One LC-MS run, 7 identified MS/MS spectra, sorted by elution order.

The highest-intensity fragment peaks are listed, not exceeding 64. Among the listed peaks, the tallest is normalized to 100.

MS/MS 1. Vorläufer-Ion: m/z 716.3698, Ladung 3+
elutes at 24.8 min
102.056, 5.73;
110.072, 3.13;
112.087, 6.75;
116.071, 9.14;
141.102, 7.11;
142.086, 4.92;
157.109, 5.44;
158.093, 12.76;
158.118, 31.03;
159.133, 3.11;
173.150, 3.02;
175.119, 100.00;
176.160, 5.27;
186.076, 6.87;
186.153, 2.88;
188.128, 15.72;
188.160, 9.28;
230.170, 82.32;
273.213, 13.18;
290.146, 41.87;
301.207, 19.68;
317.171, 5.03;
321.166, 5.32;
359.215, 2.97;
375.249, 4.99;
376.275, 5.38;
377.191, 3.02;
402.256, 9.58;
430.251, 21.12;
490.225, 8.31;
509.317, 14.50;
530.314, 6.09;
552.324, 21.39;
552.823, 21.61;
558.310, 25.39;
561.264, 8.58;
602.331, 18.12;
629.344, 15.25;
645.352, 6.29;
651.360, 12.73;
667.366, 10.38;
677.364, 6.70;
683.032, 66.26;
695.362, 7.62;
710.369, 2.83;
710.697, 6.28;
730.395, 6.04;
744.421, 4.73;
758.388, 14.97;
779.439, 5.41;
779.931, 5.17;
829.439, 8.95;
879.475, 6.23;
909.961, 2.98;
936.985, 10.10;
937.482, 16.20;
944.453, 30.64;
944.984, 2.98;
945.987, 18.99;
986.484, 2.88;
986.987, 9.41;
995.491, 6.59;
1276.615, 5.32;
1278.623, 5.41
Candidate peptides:
#1 [TMT6plex]-AEQAEADK[TMT6plex]K[Succinyl]QAEDR (confidence 0.85)
Modifications: a TMT 6/10/11-plex tag on the N-terminus, a TMT 6/10/11-plex tag on K8 and succinylation on K9
Precursor error: -1.5 ppm
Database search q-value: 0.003
Organism: Mus musculus
Residues whose order the peaks leave open: A6-D7, K9-Q10, A11-E12
Fragment matches:
102.056, 5.73 "immonium E";
110.072, 3.13 "unassigned";
112.087, 6.75 "immonium R-NH3";
116.071, 9.14 "unassigned";
141.102, 7.11 "unassigned";
142.086, 4.92 "unassigned";
157.109, 5.44 "y1-H2O";
158.093, 12.76 "y1-NH3";
158.118, 31.03 "unassigned";
159.133, 3.11 "unassigned";
173.150, 3.02 "unassigned";
175.119, 100.00 "y1";
176.160, 5.27 "unassigned";
186.076, 6.87 "unassigned";
186.153, 2.88 "unassigned";
188.128, 15.72 "unassigned";
188.160, 9.28 "unassigned";
230.170, 82.32 "intact tag";
273.213, 13.18 "a1";
290.146, 41.87 "y2";
301.207, 19.68 "b1";
317.171, 5.03 "unassigned";
321.166, 5.32 "unassigned";
359.215, 2.97 "unassigned";
375.249, 4.99 "unassigned";
376.275, 5.38 "unassigned";
377.191, 3.02 "unassigned";
402.256, 9.58 "a2";
430.251, 21.12 "b2";
490.225, 8.31 "y4";
509.317, 14.50 "unassigned";
530.314, 6.09 "a3";
552.324, 21.39 "unassigned";
552.823, 21.61 "unassigned";
558.310, 25.39 "b3";
561.264, 8.58 "unassigned";
602.331, 18.12 "y7²⁺";
629.344, 15.25 "b4";
645.352, 6.29 "unassigned";
651.360, 12.73 "b8²⁺";
667.366, 10.38 "unassigned";
677.364, 6.70 "unassigned";
683.032, 66.26 "unassigned";
695.362, 7.62 "y9²⁺";
710.369, 2.83 "precursor-H2O³⁺";
710.697, 6.28 "precursor-NH3³⁺";
730.395, 6.04 "a5";
744.421, 4.73 "unassigned";
758.388, 14.97 "b5";
779.439, 5.41 "unassigned";
779.931, 5.17 "unassigned";
829.439, 8.95 "unassigned";
879.475, 6.23 "unassigned";
909.961, 2.98 "unassigned";
936.985, 10.10 "unassigned";
937.482, 16.20 "unassigned";
944.453, 30.64 "b7";
944.984, 2.98 "unassigned";
945.987, 18.99 "unassigned";
986.484, 2.88 "unassigned";
986.987, 9.41 "unassigned";
995.491, 6.59 "unassigned";
1276.615, 5.32 "unassigned";
1278.623, 5.41 "unassigned"

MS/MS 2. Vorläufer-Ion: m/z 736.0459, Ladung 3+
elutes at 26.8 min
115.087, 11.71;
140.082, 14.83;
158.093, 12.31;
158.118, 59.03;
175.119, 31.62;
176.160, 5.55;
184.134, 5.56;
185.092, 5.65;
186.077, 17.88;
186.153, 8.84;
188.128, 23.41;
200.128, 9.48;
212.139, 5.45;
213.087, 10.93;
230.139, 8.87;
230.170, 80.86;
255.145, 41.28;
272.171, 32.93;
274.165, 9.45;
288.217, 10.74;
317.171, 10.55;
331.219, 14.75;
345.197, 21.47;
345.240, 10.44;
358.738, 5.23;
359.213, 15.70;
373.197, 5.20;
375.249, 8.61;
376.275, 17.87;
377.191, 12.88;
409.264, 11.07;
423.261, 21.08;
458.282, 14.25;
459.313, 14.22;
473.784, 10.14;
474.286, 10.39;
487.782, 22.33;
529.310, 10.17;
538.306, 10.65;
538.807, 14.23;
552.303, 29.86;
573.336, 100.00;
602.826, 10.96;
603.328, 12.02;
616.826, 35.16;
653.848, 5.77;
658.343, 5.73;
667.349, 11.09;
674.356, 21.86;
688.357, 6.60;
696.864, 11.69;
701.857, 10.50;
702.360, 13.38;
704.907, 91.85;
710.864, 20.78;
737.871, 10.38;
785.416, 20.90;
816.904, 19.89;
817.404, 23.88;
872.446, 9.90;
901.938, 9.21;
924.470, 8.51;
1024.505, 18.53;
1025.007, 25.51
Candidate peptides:
#1 [TMT6plex]-EK[TMT6plex]EEEETSPDTSIPR with an M+1 precursor (confidence 0.90)
Modifications: a TMT 6/10/11-plex tag on the N-terminus and a TMT 6/10/11-plex tag on K2
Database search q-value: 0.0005
Organism: Mus musculus
Residues whose order the peaks leave open: T11-I13
Fragment matches:
115.087, 11.71 "unassigned";
140.082, 14.83 "unassigned";
158.093, 12.31 "y1-NH3";
158.118, 59.03 "unassigned";
175.119, 31.62 "y1";
176.160, 5.55 "unassigned";
184.134, 5.56 "unassigned";
185.092, 5.65 "internal SP";
186.077, 17.88 "unassigned";
186.153, 8.84 "unassigned";
188.128, 23.41 "unassigned";
200.128, 9.48 "unassigned";
212.139, 5.45 "unassigned";
213.087, 10.93 "internal PD";
230.139, 8.87 "unassigned";
230.170, 80.86 "intact tag";
255.145, 41.28 "y2-NH3";
272.171, 32.93 "y2";
274.165, 9.45 "unassigned";
288.217, 10.74 "unassigned";
317.171, 10.55 "unassigned";
331.219, 14.75 "a1";
345.197, 21.47 "unassigned";
345.240, 10.44 "unassigned";
358.738, 5.23 "b2²⁺";
359.213, 15.70 "b1";
373.197, 5.20 "unassigned";
375.249, 8.61 "unassigned";
376.275, 17.87 "unassigned";
377.191, 12.88 "unassigned";
409.264, 11.07 "unassigned";
423.261, 21.08 "b3²⁺";
458.282, 14.25 "unassigned";
459.313, 14.22 "unassigned";
473.784, 10.14 "unassigned";
474.286, 10.39 "unassigned";
487.782, 22.33 "b4²⁺";
529.310, 10.17 "unassigned";
538.306, 10.65 "unassigned";
538.807, 14.23 "unassigned";
552.303, 29.86 "b5²⁺";
573.336, 100.00 "y5";
602.826, 10.96 "unassigned";
603.328, 12.02 "unassigned";
616.826, 35.16 "b6²⁺";
653.848, 5.77 "unassigned";
658.343, 5.73 "b7-H2O²⁺";
667.349, 11.09 "b7²⁺";
674.356, 21.86 "unassigned";
688.357, 6.60 "y6";
696.864, 11.69 "unassigned";
701.857, 10.50 "b8-H2O²⁺";
702.360, 13.38 "b8-H2O²⁺ iso1";
704.907, 91.85 "unassigned";
710.864, 20.78 "b8²⁺";
737.871, 10.38 "unassigned";
785.416, 20.90 "y7";
816.904, 19.89 "b10²⁺";
817.404, 23.88 "b10²⁺ iso1";
872.446, 9.90 "y8";
901.938, 9.21 "b12-H2O²⁺";
924.470, 8.51 "unassigned";
1024.505, 18.53 "unassigned";
1025.007, 25.51 "unassigned"

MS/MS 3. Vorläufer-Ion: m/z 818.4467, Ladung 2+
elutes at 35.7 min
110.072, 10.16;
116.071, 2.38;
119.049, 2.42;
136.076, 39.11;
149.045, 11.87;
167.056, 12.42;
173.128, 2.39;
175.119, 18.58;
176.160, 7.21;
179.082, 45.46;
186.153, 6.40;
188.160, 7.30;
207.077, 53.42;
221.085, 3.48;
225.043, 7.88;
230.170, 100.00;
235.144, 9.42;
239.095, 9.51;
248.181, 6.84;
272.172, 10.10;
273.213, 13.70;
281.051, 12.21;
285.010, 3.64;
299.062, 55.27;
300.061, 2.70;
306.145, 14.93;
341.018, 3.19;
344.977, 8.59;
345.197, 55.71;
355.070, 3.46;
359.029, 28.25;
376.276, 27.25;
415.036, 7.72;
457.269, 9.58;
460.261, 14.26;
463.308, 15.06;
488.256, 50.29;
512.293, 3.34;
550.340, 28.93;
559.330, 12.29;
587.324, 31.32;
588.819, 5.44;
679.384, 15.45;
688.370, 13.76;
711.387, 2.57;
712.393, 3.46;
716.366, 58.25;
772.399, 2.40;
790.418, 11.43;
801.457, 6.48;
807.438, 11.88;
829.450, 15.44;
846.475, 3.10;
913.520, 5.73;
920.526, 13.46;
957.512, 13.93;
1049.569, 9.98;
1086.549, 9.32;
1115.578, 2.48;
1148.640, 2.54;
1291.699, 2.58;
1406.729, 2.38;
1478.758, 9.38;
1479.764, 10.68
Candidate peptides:
#1 [TMT6plex]-DE[Methyl]VEIQESSK[TMT6plex] (confidence 0.90)
Modifications: a TMT 6/10/11-plex tag on the N-terminus, methylation on E2 and a TMT 6/10/11-plex tag on K10
Precursor error: +1.2 ppm
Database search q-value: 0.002
Organism: Mus musculus
Residues whose order the peaks leave open: none
Fragment matches:
110.072, 10.16 "unassigned";
116.071, 2.38 "unassigned";
119.049, 2.42 "unassigned";
136.076, 39.11 "unassigned";
149.045, 11.87 "unassigned";
167.056, 12.42 "unassigned";
173.128, 2.39 "unassigned";
175.119, 18.58 "unassigned";
176.160, 7.21 "unassigned";
179.082, 45.46 "unassigned";
186.153, 6.40 "unassigned";
188.160, 7.30 "unassigned";
207.077, 53.42 "unassigned";
221.085, 3.48 "unassigned";
225.043, 7.88 "unassigned";
230.170, 100.00 "intact tag";
235.144, 9.42 "unassigned";
239.095, 9.51 "unassigned";
248.181, 6.84 "unassigned";
272.172, 10.10 "unassigned";
273.213, 13.70 "unassigned";
281.051, 12.21 "unassigned";
285.010, 3.64 "unassigned";
299.062, 55.27 "unassigned";
300.061, 2.70 "unassigned";
306.145, 14.93 "unassigned";
341.018, 3.19 "unassigned";
344.977, 8.59 "unassigned";
345.197, 55.71 "b1";
355.070, 3.46 "unassigned";
359.029, 28.25 "unassigned";
376.276, 27.25 "y1";
415.036, 7.72 "unassigned";
457.269, 9.58 "unassigned";
460.261, 14.26 "a2";
463.308, 15.06 "y2";
488.256, 50.29 "b2";
512.293, 3.34 "unassigned";
550.340, 28.93 "y3";
559.330, 12.29 "a3";
587.324, 31.32 "b3";
588.819, 5.44 "unassigned";
679.384, 15.45 "y4";
688.370, 13.76 "a4";
711.387, 2.57 "unassigned";
712.393, 3.46 "unassigned";
716.366, 58.25 "b4";
772.399, 2.40 "unassigned";
790.418, 11.43 "y5-NH3";
801.457, 6.48 "a5";
807.438, 11.88 "y5";
829.450, 15.44 "b5";
846.475, 3.10 "unassigned";
913.520, 5.73 "unassigned";
920.526, 13.46 "y6";
957.512, 13.93 "b6";
1049.569, 9.98 "y7";
1086.549, 9.32 "b7";
1115.578, 2.48 "unassigned";
1148.640, 2.54 "y8";
1291.699, 2.58 "y9";
1406.729, 2.38 "unassigned";
1478.758, 9.38 "unassigned";
1479.764, 10.68 "unassigned"

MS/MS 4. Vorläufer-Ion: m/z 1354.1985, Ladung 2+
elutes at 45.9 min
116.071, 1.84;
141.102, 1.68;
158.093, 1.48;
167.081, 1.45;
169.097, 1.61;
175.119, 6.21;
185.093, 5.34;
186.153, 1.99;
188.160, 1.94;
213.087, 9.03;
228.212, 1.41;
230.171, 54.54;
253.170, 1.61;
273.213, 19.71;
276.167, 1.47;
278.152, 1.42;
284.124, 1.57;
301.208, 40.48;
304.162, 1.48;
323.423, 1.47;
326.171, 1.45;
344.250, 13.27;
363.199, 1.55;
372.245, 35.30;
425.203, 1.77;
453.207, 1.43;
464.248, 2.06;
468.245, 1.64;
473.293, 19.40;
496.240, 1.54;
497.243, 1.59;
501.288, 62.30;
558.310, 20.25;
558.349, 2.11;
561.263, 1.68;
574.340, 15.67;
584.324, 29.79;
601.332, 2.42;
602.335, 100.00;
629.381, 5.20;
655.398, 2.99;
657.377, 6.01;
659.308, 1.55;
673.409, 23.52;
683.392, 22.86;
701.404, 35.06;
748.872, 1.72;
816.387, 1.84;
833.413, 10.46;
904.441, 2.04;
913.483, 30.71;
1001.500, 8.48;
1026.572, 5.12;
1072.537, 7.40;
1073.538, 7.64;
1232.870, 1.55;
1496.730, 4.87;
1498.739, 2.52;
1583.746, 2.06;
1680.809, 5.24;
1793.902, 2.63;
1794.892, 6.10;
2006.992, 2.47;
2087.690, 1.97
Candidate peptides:
#1 [TMT6plex]-AAETVPDLPSPPTEAPAPASNTSTR with an M+1 precursor (confidence 0.99)
Modifications: a TMT 6/10/11-plex tag on the N-terminus
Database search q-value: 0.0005
Organism: Mus musculus
Residues whose order the peaks leave open: P6-D7, P9-S10, P11-E14, P18-N21
Fragment matches:
116.071, 1.84 "unassigned";
141.102, 1.68 "internal AP-CO";
158.093, 1.48 "y1-NH3";
167.081, 1.45 "internal PS-H2O";
169.097, 1.61 "internal AP";
175.119, 6.21 "y1";
185.093, 5.34 "internal PS";
186.153, 1.99 "unassigned";
188.160, 1.94 "unassigned";
213.087, 9.03 "internal PD";
228.212, 1.41 "unassigned";
230.171, 54.54 "intact tag";
253.170, 1.61 "unassigned";
273.213, 19.71 "a1";
276.167, 1.47 "y2";
278.152, 1.42 "unassigned";
284.124, 1.57 "unassigned";
301.208, 40.48 "b1";
304.162, 1.48 "unassigned";
323.423, 1.47 "unassigned";
326.171, 1.45 "internal PDL";
344.250, 13.27 "a2";
363.199, 1.55 "y3";
372.245, 35.30 "b2";
425.203, 1.77 "internal PPTE";
453.207, 1.43 "unassigned";
464.248, 2.06 "y4";
468.245, 1.64 "unassigned";
473.293, 19.40 "a3";
496.240, 1.54 "internal PPTEA";
497.243, 1.59 "unassigned";
501.288, 62.30 "b3";
558.310, 20.25 "unassigned";
558.349, 2.11 "unassigned";
561.263, 1.68 "y5-NH3";
574.340, 15.67 "a4";
584.324, 29.79 "b4-H2O";
601.332, 2.42 "unassigned";
602.335, 100.00 "b4";
629.381, 5.20 "unassigned";
655.398, 2.99 "unassigned";
657.377, 6.01 "unassigned";
659.308, 1.55 "unassigned";
673.409, 23.52 "a5";
683.392, 22.86 "b5-H2O";
701.404, 35.06 "b5";
748.872, 1.72 "y15²⁺";
816.387, 1.84 "y8-NH3";
833.413, 10.46 "y8";
904.441, 2.04 "y9";
913.483, 30.71 "b7";
1001.500, 8.48 "y10";
1026.572, 5.12 "b8";
1072.537, 7.40 "y11";
1073.538, 7.64 "y11 iso1";
1232.870, 1.55 "unassigned";
1496.730, 4.87 "y15";
1498.739, 2.52 "unassigned";
1583.746, 2.06 "unassigned";
1680.809, 5.24 "y17";
1793.902, 2.63 "y18";
1794.892, 6.10 "y18 iso1";
2006.992, 2.47 "unassigned";
2087.690, 1.97 "unassigned"

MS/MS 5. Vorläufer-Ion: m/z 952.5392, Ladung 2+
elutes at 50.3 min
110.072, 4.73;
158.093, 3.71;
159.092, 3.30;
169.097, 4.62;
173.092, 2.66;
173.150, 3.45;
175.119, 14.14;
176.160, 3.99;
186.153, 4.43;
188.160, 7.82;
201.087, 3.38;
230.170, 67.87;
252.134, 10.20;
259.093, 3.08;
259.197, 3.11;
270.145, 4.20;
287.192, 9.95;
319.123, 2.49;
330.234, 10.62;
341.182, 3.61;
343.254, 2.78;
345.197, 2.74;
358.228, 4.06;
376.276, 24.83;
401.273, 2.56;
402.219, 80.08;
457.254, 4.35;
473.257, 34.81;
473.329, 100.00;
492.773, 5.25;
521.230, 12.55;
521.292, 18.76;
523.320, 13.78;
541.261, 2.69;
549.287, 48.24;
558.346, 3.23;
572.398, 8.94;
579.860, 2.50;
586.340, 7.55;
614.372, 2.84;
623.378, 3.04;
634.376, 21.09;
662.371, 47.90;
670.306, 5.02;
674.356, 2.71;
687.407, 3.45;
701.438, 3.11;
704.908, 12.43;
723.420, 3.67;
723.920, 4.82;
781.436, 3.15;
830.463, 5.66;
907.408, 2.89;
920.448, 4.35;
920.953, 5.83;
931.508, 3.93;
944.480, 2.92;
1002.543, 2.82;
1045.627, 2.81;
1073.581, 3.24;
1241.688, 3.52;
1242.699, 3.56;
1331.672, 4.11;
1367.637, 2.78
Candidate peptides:
#1 [TMT6plex]-GDFLPATAAEEVPK[TMT6plex] with an M+1 precursor (confidence 0.99)
Modifications: a TMT 6/10/11-plex tag on the N-terminus and a TMT 6/10/11-plex tag on K14
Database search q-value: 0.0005
Organism: Mus musculus
Residues whose order the peaks leave open: P5-A6
Fragment matches:
110.072, 4.73 "unassigned";
158.093, 3.71 "unassigned";
159.092, 3.30 "unassigned";
169.097, 4.62 "internal PA";
173.092, 2.66 "internal AT";
173.150, 3.45 "unassigned";
175.119, 14.14 "unassigned";
176.160, 3.99 "unassigned";
186.153, 4.43 "unassigned";
188.160, 7.82 "unassigned";
201.087, 3.38 "internal AE";
230.170, 67.87 "intact tag";
252.134, 10.20 "internal PAT-H2O";
259.093, 3.08 "internal EE";
259.197, 3.11 "a1";
270.145, 4.20 "internal PAT";
287.192, 9.95 "b1";
319.123, 2.49 "unassigned";
330.234, 10.62 "unassigned";
341.182, 3.61 "internal PATA";
343.254, 2.78 "unassigned";
345.197, 2.74 "unassigned";
358.228, 4.06 "unassigned";
376.276, 24.83 "y1";
401.273, 2.56 "unassigned";
402.219, 80.08 "b2";
457.254, 4.35 "unassigned";
473.257, 34.81 "unassigned";
473.329, 100.00 "y2";
492.773, 5.25 "unassigned";
521.230, 12.55 "unassigned";
521.292, 18.76 "a3";
523.320, 13.78 "unassigned";
541.261, 2.69 "internal PATAAE";
549.287, 48.24 "b3";
558.346, 3.23 "unassigned";
572.398, 8.94 "y3";
579.860, 2.50 "unassigned";
586.340, 7.55 "unassigned";
614.372, 2.84 "unassigned";
623.378, 3.04 "unassigned";
634.376, 21.09 "a4";
662.371, 47.90 "b4";
670.306, 5.02 "unassigned";
674.356, 2.71 "unassigned";
687.407, 3.45 "unassigned";
701.438, 3.11 "y4";
704.908, 12.43 "unassigned";
723.420, 3.67 "unassigned";
723.920, 4.82 "unassigned";
781.436, 3.15 "unassigned";
830.463, 5.66 "b6";
907.408, 2.89 "unassigned";
920.448, 4.35 "unassigned";
920.953, 5.83 "unassigned";
931.508, 3.93 "b7";
944.480, 2.92 "unassigned";
1002.543, 2.82 "b8";
1045.627, 2.81 "unassigned";
1073.581, 3.24 "b9";
1241.688, 3.52 "y10";
1242.699, 3.56 "y10 iso1";
1331.672, 4.11 "b11";
1367.637, 2.78 "unassigned"

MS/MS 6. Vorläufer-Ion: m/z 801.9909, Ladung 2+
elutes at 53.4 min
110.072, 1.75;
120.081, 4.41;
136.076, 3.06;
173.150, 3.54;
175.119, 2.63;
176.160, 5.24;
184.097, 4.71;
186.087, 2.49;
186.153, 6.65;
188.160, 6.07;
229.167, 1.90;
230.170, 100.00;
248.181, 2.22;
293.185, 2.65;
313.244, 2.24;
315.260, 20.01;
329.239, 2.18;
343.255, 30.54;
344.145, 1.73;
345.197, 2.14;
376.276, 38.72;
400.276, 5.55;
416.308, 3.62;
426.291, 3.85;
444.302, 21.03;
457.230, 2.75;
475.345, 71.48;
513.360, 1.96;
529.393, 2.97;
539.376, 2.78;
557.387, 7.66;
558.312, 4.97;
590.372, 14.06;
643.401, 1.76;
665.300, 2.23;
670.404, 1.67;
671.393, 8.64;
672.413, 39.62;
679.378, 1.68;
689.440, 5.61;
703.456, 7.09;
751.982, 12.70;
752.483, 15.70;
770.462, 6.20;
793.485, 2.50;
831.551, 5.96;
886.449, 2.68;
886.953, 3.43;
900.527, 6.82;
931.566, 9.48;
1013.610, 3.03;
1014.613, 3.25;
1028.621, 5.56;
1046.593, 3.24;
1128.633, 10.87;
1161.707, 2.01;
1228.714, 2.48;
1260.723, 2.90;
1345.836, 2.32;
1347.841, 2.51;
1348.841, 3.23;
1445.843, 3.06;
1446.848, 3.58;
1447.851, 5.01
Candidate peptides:
#1 [TMT6plex]-LTLDK[Succinyl]LDVK[TMT6plex] (confidence 0.90)
Modifications: a TMT 6/10/11-plex tag on the N-terminus, succinylation on K5 and a TMT 6/10/11-plex tag on K9
Precursor error: +1.7 ppm
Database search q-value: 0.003
Organism: Mus musculus
Residues whose order the peaks leave open: none
Fragment matches:
110.072, 1.75 "unassigned";
120.081, 4.41 "unassigned";
136.076, 3.06 "unassigned";
173.150, 3.54 "unassigned";
175.119, 2.63 "unassigned";
176.160, 5.24 "unassigned";
184.097, 4.71 "unassigned";
186.087, 2.49 "unassigned";
186.153, 6.65 "unassigned";
188.160, 6.07 "unassigned";
229.167, 1.90 "unassigned";
230.170, 100.00 "intact tag";
248.181, 2.22 "unassigned";
293.185, 2.65 "unassigned";
313.244, 2.24 "unassigned";
315.260, 20.01 "a1";
329.239, 2.18 "unassigned";
343.255, 30.54 "b1";
344.145, 1.73 "internal DK[Succinyl]";
345.197, 2.14 "unassigned";
376.276, 38.72 "y1";
400.276, 5.55 "unassigned";
416.308, 3.62 "a2";
426.291, 3.85 "b2-H2O";
444.302, 21.03 "b2";
457.230, 2.75 "internal LDK[Succinyl]";
475.345, 71.48 "y2";
513.360, 1.96 "unassigned";
529.393, 2.97 "a3";
539.376, 2.78 "b3-H2O";
557.387, 7.66 "b3";
558.312, 4.97 "unassigned";
590.372, 14.06 "y3";
643.401, 1.76 "unassigned";
665.300, 2.23 "unassigned";
670.404, 1.67 "unassigned";
671.393, 8.64 "unassigned";
672.413, 39.62 "b4";
679.378, 1.68 "unassigned";
689.440, 5.61 "unassigned";
703.456, 7.09 "y4";
751.982, 12.70 "unassigned";
752.483, 15.70 "unassigned";
770.462, 6.20 "unassigned";
793.485, 2.50 "precursor-NH3²⁺";
831.551, 5.96 "unassigned";
886.449, 2.68 "unassigned";
886.953, 3.43 "unassigned";
900.527, 6.82 "b5";
931.566, 9.48 "y5";
1013.610, 3.03 "b6";
1014.613, 3.25 "b6 iso1";
1028.621, 5.56 "unassigned";
1046.593, 3.24 "y6";
1128.633, 10.87 "b7";
1161.707, 2.01 "unassigned";
1228.714, 2.48 "unassigned";
1260.723, 2.90 "y8";
1345.836, 2.32 "unassigned";
1347.841, 2.51 "unassigned";
1348.841, 3.23 "unassigned";
1445.843, 3.06 "unassigned";
1446.848, 3.58 "unassigned";
1447.851, 5.01 "unassigned"

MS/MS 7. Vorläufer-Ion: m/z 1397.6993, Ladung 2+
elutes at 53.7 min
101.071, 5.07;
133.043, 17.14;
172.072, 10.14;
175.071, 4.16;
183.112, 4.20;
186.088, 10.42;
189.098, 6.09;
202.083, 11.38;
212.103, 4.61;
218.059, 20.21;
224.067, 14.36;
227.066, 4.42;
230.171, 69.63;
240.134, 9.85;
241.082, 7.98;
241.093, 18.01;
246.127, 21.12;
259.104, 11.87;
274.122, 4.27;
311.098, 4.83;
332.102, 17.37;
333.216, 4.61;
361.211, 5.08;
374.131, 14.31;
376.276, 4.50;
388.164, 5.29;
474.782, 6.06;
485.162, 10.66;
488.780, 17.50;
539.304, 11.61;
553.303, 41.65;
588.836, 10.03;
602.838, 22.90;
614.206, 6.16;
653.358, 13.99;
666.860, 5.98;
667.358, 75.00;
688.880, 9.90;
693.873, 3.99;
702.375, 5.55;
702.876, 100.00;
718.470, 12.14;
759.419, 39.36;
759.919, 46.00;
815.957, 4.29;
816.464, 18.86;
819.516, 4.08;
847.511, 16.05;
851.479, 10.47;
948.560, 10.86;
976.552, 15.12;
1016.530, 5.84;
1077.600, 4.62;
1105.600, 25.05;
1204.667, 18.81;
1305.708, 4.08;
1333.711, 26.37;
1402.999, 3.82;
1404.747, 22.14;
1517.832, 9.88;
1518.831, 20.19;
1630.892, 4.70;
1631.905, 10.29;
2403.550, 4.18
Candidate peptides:
#1 [TMT6plex]-MK[TMT6plex]EEEVEALLAGQEDSNGC[Carbamidomethyl]IN (confidence 0.90)
Modifications: a TMT 6/10/11-plex tag on the N-terminus, a TMT 6/10/11-plex tag on K2 and carbamidomethylation on C19
Precursor error: +9.8 ppm
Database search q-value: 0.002
Organism: Mus musculus
Residues whose order the peaks leave open: G12-N21
Fragment matches:
101.071, 5.07 "immonium Q";
133.043, 17.14 "immonium C(cam)";
172.072, 10.14 "unassigned";
175.071, 4.16 "unassigned";
183.112, 4.20 "unassigned";
186.088, 10.42 "unassigned";
189.098, 6.09 "unassigned";
202.083, 11.38 "unassigned";
212.103, 4.61 "unassigned";
218.059, 20.21 "unassigned";
224.067, 14.36 "unassigned";
227.066, 4.42 "unassigned";
230.171, 69.63 "intact tag";
240.134, 9.85 "unassigned";
241.082, 7.98 "unassigned";
241.093, 18.01 "unassigned";
246.127, 21.12 "unassigned";
259.104, 11.87 "unassigned";
274.122, 4.27 "unassigned";
311.098, 4.83 "unassigned";
332.102, 17.37 "unassigned";
333.216, 4.61 "a1";
361.211, 5.08 "b1";
374.131, 14.31 "unassigned";
376.276, 4.50 "unassigned";
388.164, 5.29 "y3-H2O";
474.782, 6.06 "unassigned";
485.162, 10.66 "unassigned";
488.780, 17.50 "unassigned";
539.304, 11.61 "unassigned";
553.303, 41.65 "unassigned";
588.836, 10.03 "unassigned";
602.838, 22.90 "unassigned";
614.206, 6.16 "unassigned";
653.358, 13.99 "unassigned";
666.860, 5.98 "unassigned";
667.358, 75.00 "unassigned";
688.880, 9.90 "unassigned";
693.873, 3.99 "unassigned";
702.375, 5.55 "unassigned";
702.876, 100.00 "unassigned";
718.470, 12.14 "b2";
759.419, 39.36 "unassigned";
759.919, 46.00 "unassigned";
815.957, 4.29 "b10²⁺";
816.464, 18.86 "unassigned";
819.516, 4.08 "a3";
847.511, 16.05 "b3";
851.479, 10.47 "b11²⁺";
948.560, 10.86 "a4";
976.552, 15.12 "b4";
1016.530, 5.84 "unassigned";
1077.600, 4.62 "a5";
1105.600, 25.05 "b5";
1204.667, 18.81 "b6";
1305.708, 4.08 "a7";
1333.711, 26.37 "b7";
1402.999, 3.82 "unassigned";
1404.747, 22.14 "b8";
1517.832, 9.88 "b9";
1518.831, 20.19 "unassigned";
1630.892, 4.70 "unassigned";
1631.905, 10.29 "unassigned";
2403.550, 4.18 "unassigned"

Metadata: The specimen is from Mus musculus. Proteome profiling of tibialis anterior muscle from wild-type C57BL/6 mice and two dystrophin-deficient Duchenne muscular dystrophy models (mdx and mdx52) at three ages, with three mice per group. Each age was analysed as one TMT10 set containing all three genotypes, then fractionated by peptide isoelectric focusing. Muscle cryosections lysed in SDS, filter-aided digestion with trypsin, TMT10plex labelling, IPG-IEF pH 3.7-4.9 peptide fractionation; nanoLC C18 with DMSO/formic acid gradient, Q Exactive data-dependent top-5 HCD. The sample: strain: C57BL/6 background; material: tibialis anterior muscle; health: mixed: healthy and Duchenne muscular dystrophy models; multiplexed genotypes: wild type, mdx, mdx52 (3 mice each); fraction: IEF fraction 23. Cleavage enzyme: trypsin. Instrument: Q Exactive (fragmentation by HCD).